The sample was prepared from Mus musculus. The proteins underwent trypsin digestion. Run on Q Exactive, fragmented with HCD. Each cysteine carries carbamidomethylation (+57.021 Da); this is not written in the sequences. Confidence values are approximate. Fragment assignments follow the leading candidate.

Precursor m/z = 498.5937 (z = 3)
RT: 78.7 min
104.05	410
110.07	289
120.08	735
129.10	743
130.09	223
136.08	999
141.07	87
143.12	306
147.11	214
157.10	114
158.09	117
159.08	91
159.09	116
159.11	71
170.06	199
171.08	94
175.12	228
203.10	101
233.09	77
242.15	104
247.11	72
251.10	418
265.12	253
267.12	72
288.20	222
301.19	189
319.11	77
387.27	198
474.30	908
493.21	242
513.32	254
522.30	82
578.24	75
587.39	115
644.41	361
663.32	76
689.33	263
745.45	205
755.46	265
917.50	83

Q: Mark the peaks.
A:
175.12: y1+ +R
288.20: y2+ +I
387.27: y3+ +V
474.30: y4+ +S
587.39: y5+ +L
644.41: y6+ +G
745.45: y7+ +T
917.50: y9+ +GD
157.10: b2+ +GV
158.09: y1-NH3+
129.10: a2+
104.05: immonium M

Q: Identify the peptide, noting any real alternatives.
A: GVMTTSGDTGLSVIR [0.99]

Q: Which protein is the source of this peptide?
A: Nuclear pore membrane glycoprotein 210 (Nup210, Q9QY81), residues 501 to 515.